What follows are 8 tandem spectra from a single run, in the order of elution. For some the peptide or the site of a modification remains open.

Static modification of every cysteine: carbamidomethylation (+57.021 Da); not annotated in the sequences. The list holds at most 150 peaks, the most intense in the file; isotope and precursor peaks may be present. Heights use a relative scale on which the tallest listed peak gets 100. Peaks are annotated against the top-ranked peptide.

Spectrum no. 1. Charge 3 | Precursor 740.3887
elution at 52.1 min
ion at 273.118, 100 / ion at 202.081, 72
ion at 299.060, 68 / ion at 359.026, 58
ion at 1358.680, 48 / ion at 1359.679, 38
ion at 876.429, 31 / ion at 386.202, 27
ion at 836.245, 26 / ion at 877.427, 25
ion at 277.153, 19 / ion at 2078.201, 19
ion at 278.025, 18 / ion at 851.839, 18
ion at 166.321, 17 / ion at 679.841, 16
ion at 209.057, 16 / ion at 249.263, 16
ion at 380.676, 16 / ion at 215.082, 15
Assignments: 876.429 is y9; 1358.680 is y14; 679.841 is y14(2+); 202.081 is b2; 273.118 is b3; 386.202 is b4; 277.153 is internal IY; 877.427 is y9 M+1; 1359.679 is y14 M+1
First choice: SNAIIYAKPGQTVGIGAGQMSR, 0.60
Measured neutral mass: 2218.144 Da

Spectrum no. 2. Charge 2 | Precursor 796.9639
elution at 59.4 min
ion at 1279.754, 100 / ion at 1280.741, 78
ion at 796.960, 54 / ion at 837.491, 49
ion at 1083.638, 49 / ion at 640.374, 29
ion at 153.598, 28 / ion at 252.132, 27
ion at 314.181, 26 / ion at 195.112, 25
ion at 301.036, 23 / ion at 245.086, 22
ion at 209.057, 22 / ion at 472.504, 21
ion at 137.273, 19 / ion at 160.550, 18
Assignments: 837.491 is y7; 1083.638 is y9; 1279.754 is y11; 640.374 is y11(2+); 314.181 is b3; 796.960 is parent(2+)
First choice: KGQPVFVLGHLLER, 0.60
Measured neutral mass: 1591.913 Da

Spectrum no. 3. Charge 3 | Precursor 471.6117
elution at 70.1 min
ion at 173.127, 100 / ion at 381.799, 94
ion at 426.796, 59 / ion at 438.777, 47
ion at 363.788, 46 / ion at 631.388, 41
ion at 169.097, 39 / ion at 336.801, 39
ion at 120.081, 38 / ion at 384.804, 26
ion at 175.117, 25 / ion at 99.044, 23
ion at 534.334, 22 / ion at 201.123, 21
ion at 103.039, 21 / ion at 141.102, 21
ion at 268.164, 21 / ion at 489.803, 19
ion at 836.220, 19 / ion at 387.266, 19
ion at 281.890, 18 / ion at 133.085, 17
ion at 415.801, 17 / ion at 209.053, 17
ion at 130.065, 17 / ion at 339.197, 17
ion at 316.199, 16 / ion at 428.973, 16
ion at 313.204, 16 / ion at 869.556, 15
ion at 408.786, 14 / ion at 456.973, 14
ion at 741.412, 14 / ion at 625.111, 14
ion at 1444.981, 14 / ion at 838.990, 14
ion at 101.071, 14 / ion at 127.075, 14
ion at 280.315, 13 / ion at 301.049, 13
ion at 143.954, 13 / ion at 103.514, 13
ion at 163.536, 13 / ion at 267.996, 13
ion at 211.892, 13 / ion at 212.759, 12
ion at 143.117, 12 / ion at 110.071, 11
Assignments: 175.117 is y1; 387.266 is y3; 534.334 is y4; 631.388 is y5; 316.199 is y5(2+); 201.123 is b2; 173.127 is a2; 268.164 is internal VPA; 120.081 is imm(F)
First choice: TVPAVAAATPFVLR, 0.90
Calculated mass: 1411.8187 Da
Precursor mass error: -3.9 ppm
Measured neutral mass: 1411.813 Da

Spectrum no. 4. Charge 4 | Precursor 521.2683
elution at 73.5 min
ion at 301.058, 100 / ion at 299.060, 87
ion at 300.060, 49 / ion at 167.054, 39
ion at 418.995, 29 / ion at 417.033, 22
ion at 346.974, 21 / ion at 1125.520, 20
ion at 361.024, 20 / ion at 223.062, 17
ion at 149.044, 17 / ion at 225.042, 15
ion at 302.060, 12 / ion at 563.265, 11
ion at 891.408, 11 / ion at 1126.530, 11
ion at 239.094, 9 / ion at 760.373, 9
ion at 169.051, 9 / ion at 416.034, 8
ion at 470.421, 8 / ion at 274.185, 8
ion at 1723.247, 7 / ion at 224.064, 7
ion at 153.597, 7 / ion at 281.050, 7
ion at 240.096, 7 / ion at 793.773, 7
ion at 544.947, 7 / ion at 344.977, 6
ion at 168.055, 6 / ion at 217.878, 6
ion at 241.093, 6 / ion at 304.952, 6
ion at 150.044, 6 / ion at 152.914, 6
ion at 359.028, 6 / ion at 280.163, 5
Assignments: 274.185 is y2; 760.373 is y6; 891.408 is y7; 1125.520 is y9; 563.265 is y9(2+); 1126.530 is y9 M+1
First choice: FGIDPSLKVPHMGWNEVR, 0.60
Measured neutral mass: 2081.044 Da

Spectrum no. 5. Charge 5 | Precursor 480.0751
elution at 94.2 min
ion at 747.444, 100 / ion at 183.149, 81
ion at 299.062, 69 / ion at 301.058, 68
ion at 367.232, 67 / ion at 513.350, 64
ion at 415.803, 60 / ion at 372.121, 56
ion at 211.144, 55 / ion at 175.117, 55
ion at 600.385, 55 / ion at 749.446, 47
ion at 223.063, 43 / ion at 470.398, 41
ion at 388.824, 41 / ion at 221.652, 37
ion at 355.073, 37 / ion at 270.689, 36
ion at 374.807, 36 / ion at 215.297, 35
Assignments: 175.117 is y1; 513.350 is y4; 600.385 is y5; 747.444 is y6; 749.446 is y14-18(2+); 367.232 is internal PIGV
First choice: NKEEGLPIGVIAIDSIFSPIKR, 0.60
Measured neutral mass: 2395.339 Da

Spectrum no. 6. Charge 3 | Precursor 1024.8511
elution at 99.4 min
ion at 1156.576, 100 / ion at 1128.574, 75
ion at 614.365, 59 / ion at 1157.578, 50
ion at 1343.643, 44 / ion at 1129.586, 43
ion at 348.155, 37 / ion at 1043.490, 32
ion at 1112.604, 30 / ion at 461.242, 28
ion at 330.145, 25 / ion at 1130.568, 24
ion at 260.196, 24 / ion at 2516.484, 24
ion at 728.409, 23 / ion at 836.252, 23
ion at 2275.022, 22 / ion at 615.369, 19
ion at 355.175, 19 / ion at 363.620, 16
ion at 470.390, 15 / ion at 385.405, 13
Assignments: 260.196 is y2; 614.365 is y5; 728.409 is y6; 1043.490 is b9; 1156.576 is b10; 1128.574 is a10; 330.145 is internal PSY-18; 348.155 is internal PSY; 355.175 is internal PAW; 461.242 is internal IPSY; 615.369 is y5 M+1; 1129.586 is a10 M+1; 1157.578 is b10 M+1
First choice: LRELGEQCGIPSYLIDSANDINPAWLK, 0.60
Measured neutral mass: 3071.531 Da

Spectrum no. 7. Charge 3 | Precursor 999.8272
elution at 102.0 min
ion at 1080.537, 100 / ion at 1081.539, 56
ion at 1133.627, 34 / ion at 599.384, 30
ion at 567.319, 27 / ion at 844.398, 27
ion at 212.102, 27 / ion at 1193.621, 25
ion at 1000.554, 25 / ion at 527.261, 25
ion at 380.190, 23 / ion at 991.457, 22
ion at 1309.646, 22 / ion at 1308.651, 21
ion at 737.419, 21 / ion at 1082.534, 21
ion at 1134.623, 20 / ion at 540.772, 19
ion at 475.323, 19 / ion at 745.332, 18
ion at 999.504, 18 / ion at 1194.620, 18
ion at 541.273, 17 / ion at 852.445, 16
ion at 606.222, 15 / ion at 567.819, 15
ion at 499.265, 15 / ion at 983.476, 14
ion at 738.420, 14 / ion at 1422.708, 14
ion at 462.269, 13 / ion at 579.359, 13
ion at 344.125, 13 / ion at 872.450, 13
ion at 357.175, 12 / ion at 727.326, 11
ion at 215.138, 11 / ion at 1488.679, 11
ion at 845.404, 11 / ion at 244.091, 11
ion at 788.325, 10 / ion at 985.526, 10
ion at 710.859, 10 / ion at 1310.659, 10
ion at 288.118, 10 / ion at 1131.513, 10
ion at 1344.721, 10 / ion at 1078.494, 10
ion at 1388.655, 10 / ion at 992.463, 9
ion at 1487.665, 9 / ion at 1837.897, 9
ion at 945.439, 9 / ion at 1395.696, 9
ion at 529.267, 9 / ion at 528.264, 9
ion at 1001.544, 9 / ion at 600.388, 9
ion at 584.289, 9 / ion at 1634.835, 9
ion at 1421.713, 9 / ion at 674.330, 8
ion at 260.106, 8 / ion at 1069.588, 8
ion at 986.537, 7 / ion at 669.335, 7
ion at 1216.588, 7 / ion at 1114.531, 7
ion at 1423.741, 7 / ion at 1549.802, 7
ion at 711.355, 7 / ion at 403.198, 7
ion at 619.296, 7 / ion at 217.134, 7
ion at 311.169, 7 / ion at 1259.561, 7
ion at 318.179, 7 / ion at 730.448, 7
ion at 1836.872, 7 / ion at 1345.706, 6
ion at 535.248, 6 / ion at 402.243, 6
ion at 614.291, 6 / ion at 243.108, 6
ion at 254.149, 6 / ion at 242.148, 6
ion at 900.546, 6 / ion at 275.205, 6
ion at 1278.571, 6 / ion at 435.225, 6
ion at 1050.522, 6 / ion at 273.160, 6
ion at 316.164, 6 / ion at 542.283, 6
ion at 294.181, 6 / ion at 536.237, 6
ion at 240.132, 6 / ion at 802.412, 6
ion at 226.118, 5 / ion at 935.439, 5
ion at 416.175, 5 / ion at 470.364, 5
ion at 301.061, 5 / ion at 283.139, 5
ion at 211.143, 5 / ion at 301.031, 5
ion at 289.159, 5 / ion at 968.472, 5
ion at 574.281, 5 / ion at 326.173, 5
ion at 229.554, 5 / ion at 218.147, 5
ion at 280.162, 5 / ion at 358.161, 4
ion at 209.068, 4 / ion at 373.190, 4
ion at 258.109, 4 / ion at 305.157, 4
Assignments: 275.205 is y2; 475.323 is y4; 737.419 is y6; 852.445 is y7; 983.476 is y8; 1080.537 is y9; 540.772 is y9(2+); 1193.621 is y10; 1308.651 is y11; 1421.713 is y12; 1549.802 is y13; 1836.872 is y16; 968.472 is y17(2+); 318.179 is b3; 529.267 is b6; 212.102 is internal PGG; 226.118 is internal GPA; 283.139 is internal GGPA; 288.118 is internal TAD; 316.164 is internal PAF; 326.173 is internal DLP; 344.125 is internal PMD; 357.175 is internal DQL; 380.190 is internal PGGPA; 403.198 is internal PAFS; 416.175 is internal TADQ; 527.261 is internal PGGPAF; 606.222 is internal PMDFD; 528.264 is internal PGGPAF M+1; 541.273 is y9(2+) M+1; 738.420 is y6 M+1; 1081.539 is y9 M+1; 1082.534 is y9 M+2; 1194.620 is y10 M+1; 1309.646 is y11 M+1; 1310.659 is y11 M+2; 1422.708 is y12 M+1
First choice: AVFPGGPAFSMVTADQLDLPMDFDSLKK, 0.99
Calculated mass: 2996.4664 Da
Precursor mass error: -2.2 ppm
Measured neutral mass: 2996.460 Da

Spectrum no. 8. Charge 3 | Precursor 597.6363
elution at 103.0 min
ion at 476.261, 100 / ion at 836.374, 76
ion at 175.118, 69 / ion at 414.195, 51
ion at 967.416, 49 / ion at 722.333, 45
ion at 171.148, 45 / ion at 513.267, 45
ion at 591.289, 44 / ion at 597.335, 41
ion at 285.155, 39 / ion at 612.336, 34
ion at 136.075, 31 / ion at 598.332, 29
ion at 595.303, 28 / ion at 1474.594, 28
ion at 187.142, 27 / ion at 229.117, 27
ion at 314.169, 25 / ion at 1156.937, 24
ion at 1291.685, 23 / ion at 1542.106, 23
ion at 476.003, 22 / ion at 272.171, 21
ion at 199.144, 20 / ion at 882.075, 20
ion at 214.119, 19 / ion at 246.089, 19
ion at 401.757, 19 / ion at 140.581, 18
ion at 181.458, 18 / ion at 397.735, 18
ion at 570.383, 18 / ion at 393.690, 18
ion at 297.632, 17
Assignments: 175.118 is y1; 476.261 is y4; 591.289 is y5; 722.333 is y6; 836.374 is y7; 967.416 is y8; 199.144 is b2; 314.169 is b3; 612.336 is b6; 595.303 is b6-17; 171.148 is a2; 229.117 is internal DL; 246.089 is internal MN; 285.155 is internal NAV; 414.195 is internal DLNA
First choice: VVDLNAVIMNMDGMLR, 0.99
Calculated mass: 1789.8889 Da
Precursor mass error: -1.0 ppm
Measured neutral mass: 1789.887 Da

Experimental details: organism=Nitrospira moscoviensis. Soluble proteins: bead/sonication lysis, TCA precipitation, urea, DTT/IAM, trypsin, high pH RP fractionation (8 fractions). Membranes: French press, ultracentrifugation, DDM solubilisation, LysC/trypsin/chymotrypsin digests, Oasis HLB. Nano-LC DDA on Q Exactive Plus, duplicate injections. Enzyme: trypsin.